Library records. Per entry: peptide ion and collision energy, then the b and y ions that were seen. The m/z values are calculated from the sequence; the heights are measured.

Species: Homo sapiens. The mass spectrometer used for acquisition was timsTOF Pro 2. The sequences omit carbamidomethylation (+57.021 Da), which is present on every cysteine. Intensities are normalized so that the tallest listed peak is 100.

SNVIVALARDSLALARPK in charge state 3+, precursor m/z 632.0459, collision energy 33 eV
'202.082': 31 "b2"
'301.151': 38 "b3"
'328.216': 28 "y6++"
'414.235': 21 "b4"
'471.304': 19 "y4"
'513.303': 19 "b5"
'563.838': 20 "y10++"
'584.388': 15 "y5"
'599.357': 33 "y11++"
'655.425': 18 "y6"
'655.899': 35 "y12++"
'691.417': 38 "y13++"
'740.952': 100 "y14++"
'768.509': 17 "y7"
'797.494': 68 "y15++"
'847.028': 41 "y16++"
'855.541': 17 "y8"
'904.049': 17 "y17++"
'970.568': 33 "y9"
'1126.621': 22 "b11"
'1310.743': 10 "b13"

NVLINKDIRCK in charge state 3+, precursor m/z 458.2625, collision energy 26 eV
'214.119': 45 "b2"
'288.668': 40 "y4++"
'307.143': 22 "y2"
'327.203': 22 "b3"
'410.229': 22 "y6++"
'440.287': 18 "b4"
'463.245': 21 "y3"
'467.250': 20 "y7++"
'523.792': 61 "y8++"
'576.329': 36 "y4"
'580.334': 56 "y9++"
'613.837': 23 "b10++"
'629.869': 19 "y10++"
'691.356': 45 "y5"
'797.452': 10 "b7"
'819.451': 22 "y6"
'933.493': 100 "y7"
'1046.578': 10 "y8"
'1226.667': 13 "b10"

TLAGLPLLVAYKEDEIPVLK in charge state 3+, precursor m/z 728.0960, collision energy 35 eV
'343.198': 20 "b4"
'359.265': 35 "y3"
'456.282': 37 "b5"
'456.318': 39 "y4"
'553.334': 42 "b6"
'569.402': 23 "y5"
'652.858': 36 "y11++"
'685.408': 37 "b13++"
'698.445': 31 "y6"
'779.503': 19 "b8"
'813.472': 21 "y7"
'863.985': 53 "b16++"
'864.003': 100 "y15++"
'920.545': 41 "y16++"
'942.514': 24 "y8"
'949.056': 33 "y17++"
'984.574': 74 "y18++"
'1041.116': 37 "y19++"
'1070.609': 24 "y9"
'1233.672': 31 "y10"
'1304.710': 23 "y11"
'1613.879': 3 "b15"

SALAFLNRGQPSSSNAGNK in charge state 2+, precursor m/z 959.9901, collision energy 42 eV
'503.257': 48 "y5"
'861.406': 100 "y9"
'873.494': 53 "b8"
'1058.574': 78 "b10"
'1316.630': 33 "y13"
'1329.691': 24 "b13"
'1416.723': 49 "b14"

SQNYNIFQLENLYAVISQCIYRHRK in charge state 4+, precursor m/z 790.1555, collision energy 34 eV
'330.141': 47 "b3"
'440.273': 49 "y3"
'493.204': 31 "b4"
'580.809': 29 "y8++"
'607.247': 32 "b5"
'624.325': 46 "y9++"
'680.867': 95 "y10++"
'720.331': 58 "b6"
'730.401': 54 "y11++"
'765.920': 100 "y12++"
'847.451': 39 "y13++"
'867.400': 42 "b7"
'903.993': 42 "y14++"
'961.015': 42 "y15++"
'995.458': 41 "b8"
'1025.536': 40 "y16++"
'1082.078': 48 "y17++"
'1108.542': 28 "b9"
'1146.108': 52 "y18++"
'1237.585': 29 "b10"
'1351.628': 10 "b11"
'1464.712': 11 "b12"

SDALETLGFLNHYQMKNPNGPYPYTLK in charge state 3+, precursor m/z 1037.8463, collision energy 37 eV
'387.187': 70 "b4"
'516.230': 72 "b5"
'621.361': 81 "y5"
'696.370': 82 "y12++"
'730.362': 66 "b7"
'787.383': 42 "b8"
'934.452': 37 "b9"
'981.973': 43 "b17++"
'1047.536': 100 "b10"
'1149.594': 45 "y10"
'1191.589': 73 "y20++"

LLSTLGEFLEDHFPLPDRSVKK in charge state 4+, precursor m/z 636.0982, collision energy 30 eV
'415.248': 24 "y7++"
'415.255': 50 "b4"
'528.339': 42 "b5"
'593.851': 48 "y10++"
'662.380': 49 "y11++"
'719.894': 34 "y12++"
'784.415': 16 "y13++"
'840.957': 48 "y14++"
'914.491': 56 "y15++"
'942.573': 27 "y8"
'1007.523': 100 "y17++"

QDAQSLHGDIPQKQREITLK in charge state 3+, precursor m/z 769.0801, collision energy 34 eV
'244.093': 88 "b2"
'315.130': 76 "b3"
'508.317': 100 "y8++"
'530.221': 85 "b5"
'533.252': 27 "b10++"
'643.305': 55 "b6"
'677.414': 24 "y11++"
'763.438': 75 "y13++"
'780.363': 19 "b7"
'831.968': 57 "y14++"
'887.531': 46 "y7"
'932.026': 51 "y16++"
'952.412': 25 "b9"
'996.055': 70 "y17++"
'1031.574': 69 "y18++"
'1065.496': 49 "b10"
'1162.549': 38 "b11"
'1240.737': 19 "y10"